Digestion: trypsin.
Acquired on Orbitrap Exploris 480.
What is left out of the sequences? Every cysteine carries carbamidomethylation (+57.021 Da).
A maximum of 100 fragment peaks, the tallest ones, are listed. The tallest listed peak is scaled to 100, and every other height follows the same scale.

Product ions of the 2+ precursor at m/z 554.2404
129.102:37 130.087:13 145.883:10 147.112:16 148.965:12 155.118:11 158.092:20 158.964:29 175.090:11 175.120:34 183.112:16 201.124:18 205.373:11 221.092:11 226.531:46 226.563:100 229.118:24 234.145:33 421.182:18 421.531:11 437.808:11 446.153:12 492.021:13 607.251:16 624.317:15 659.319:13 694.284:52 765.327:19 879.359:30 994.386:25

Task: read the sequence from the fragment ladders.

In neutral form, the 2+ precursor at m/z 554.2404 has a mass of 1106.466 Da.

Take water plus a proton (19.018) as the start and read the y series from the C-terminus:
y1 175.120: +156.102 = R
y3 421.182: +246.062 = maybe D + M; order not shown
y ion 607.251: +186.069 = maybe W, or A + D, or E + G; order not shown
y ion 694.284: +87.033 = S
y ion 765.327: +71.043 = A
y ion 879.359: +114.032 = N
y ion 994.386: +115.027 = D
What is left from the last y ion to MH+: 113.09 = L/I

Combined: LDNAS<186.069><246.062>R. These steps give only the mass of each gap. Any L could be I.

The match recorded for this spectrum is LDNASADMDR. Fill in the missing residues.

- AD: calculated 186.064, observed 186.069
- MD: calculated 246.067, observed 246.062
Total: 1106.466 Da calculated, 1106.466 Da from the precursor.

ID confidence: high, 99%
What each peak is: 175.12 = y1 | 421.18 = y3 | 607.25 = y5 | 694.28 = y6 | 765.33 = y7 | 879.36 = y8 | 994.39 = y9 | 229.12 = b2 | 158.09 = y1-NH3 | 201.12 = a2